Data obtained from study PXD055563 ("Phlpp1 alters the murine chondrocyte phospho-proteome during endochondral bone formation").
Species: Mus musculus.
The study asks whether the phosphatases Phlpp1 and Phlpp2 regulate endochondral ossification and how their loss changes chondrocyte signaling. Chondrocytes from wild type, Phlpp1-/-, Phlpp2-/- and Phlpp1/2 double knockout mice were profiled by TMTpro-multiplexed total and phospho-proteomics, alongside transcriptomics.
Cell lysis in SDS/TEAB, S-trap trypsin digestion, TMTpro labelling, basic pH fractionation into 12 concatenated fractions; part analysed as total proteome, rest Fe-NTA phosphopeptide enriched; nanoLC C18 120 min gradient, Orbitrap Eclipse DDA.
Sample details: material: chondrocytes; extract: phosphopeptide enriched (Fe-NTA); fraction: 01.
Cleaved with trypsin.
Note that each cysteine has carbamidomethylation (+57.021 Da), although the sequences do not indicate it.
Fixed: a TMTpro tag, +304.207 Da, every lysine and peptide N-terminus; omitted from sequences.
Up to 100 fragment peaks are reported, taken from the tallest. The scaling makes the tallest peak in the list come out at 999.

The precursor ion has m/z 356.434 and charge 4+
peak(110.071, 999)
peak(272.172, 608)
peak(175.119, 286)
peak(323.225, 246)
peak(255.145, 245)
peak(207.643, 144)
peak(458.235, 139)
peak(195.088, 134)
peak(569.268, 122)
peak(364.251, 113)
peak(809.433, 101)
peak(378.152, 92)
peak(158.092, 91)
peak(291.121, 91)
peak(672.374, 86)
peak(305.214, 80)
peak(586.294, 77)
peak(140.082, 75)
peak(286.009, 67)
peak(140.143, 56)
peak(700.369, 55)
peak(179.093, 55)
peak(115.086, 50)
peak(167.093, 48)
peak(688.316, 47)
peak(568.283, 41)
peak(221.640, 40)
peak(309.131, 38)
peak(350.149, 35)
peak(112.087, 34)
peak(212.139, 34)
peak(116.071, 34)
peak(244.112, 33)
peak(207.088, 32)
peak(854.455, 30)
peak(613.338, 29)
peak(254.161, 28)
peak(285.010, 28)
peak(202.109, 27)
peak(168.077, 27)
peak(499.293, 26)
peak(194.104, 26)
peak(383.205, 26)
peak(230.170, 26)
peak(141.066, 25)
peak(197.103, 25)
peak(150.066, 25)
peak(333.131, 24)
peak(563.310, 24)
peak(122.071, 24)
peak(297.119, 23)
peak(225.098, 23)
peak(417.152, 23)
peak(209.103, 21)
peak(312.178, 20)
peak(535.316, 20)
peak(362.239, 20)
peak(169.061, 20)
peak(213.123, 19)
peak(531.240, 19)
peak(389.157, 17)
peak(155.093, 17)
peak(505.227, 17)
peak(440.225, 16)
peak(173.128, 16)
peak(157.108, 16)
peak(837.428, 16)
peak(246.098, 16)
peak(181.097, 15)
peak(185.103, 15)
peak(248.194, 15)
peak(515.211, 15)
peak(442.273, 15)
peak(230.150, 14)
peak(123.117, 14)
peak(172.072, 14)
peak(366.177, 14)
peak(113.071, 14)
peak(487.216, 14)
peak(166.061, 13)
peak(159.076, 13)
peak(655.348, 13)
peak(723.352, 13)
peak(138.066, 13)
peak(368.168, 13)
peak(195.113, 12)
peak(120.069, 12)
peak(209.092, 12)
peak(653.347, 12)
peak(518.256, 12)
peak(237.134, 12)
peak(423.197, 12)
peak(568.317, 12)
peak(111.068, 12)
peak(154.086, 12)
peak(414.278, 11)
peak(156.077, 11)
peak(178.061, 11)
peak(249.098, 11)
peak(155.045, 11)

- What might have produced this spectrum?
  HGNSHQGEPR (99%)

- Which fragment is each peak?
  175.119  y1+
272.172  y2+
458.235  y4+
586.294  y5+
723.352  y6+
442.273  b1+
221.640  b1++
499.293  b2+
613.338  b3+
700.369  b4+
837.428  b5+
157.108  y1-H2O+
158.092  y1-NH3+
254.161  y2-H2O+
255.145  y2-NH3+
383.205  y3-H2O+
440.225  y4-H2O+
568.283  y5-H2O+
569.268  y5-NH3+
414.278  a1+
672.374  a4+
809.433  a5+
172.072  internal GN
197.103  internal SH-CO
207.088  internal SH-H2O
225.098  internal SH
110.071  imm(H)
112.087  imm(R-NH3)
305.214  intact tag

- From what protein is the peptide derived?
  Keratin, type I cytoskeletal 10 (KRT10, P13645, Homo sapiens), residues 185 to 194.

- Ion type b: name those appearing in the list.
  b1, b2, b3, b4 and b5.